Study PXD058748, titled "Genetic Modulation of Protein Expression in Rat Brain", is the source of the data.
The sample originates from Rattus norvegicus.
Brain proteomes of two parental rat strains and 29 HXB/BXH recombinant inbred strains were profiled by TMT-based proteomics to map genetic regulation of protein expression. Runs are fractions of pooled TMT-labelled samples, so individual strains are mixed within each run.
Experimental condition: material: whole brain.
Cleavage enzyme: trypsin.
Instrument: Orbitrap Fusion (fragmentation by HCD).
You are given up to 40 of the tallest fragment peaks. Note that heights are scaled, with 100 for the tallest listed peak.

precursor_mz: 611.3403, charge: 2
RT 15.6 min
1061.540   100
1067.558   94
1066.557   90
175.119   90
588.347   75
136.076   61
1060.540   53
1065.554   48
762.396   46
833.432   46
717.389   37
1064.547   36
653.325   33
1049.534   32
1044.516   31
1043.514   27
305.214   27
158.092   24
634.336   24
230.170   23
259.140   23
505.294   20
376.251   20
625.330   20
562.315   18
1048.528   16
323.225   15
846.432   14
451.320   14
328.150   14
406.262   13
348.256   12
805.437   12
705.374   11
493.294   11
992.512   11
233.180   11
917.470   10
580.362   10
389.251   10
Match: [+304.2071]-AEEAGALTR, 0.99
Mods: a TMTpro tag on the N-terminus; Formula: C45[13C]7H89N13[15N]2O18; Cleavages seen: 7 of 8; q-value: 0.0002; Taxon: Rattus norvegicus; Measured neutral mass: 1220.666 Da; Order taken from the database: L7-T8
Identified fragments: 175.119 -> y1 | 389.251 -> y3 | 588.347 -> y6 | 717.389 -> y7 | 846.432 -> y8 | 376.251 -> b1 | 505.294 -> b2 | 634.336 -> b3 | 705.374 -> b4 | 762.396 -> b5 | 833.432 -> b6 | 158.092 -> y1-NH3 | 259.140 -> y2-NH3 | 348.256 -> a1 | 805.437 -> a6 | 305.214 -> cleaved tag